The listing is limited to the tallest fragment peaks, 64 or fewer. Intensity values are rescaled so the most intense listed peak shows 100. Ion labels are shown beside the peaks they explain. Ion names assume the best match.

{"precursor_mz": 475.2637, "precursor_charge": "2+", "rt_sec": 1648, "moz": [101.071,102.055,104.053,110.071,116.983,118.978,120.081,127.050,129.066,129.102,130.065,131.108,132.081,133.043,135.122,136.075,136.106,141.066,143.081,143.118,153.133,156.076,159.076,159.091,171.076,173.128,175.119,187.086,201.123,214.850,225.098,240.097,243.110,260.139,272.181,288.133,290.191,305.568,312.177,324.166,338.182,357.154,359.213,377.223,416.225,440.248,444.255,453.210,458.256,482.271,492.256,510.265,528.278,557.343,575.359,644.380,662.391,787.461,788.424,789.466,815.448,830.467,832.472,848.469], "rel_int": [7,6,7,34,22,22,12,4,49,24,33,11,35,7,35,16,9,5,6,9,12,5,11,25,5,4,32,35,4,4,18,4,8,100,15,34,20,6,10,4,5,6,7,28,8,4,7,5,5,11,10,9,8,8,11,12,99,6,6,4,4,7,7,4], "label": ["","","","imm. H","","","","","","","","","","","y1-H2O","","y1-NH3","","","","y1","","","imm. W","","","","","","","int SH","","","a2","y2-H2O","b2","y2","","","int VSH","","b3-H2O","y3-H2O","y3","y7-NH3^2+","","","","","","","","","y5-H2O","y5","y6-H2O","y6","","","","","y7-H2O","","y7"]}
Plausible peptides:
* TWSVVSHK[+6.0201], 99%
PTMs: a heavy SILAC label on K8
Explained intensity: 50%
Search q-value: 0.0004
Source protein: Titin (Ttn, A2ASS6)
Location: 29200-29207
Stretches of unproven order: none

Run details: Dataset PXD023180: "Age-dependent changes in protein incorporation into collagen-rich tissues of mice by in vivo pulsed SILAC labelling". organism=Mus musculus. Cleavage enzyme: trypsin. Fragmented by HCD.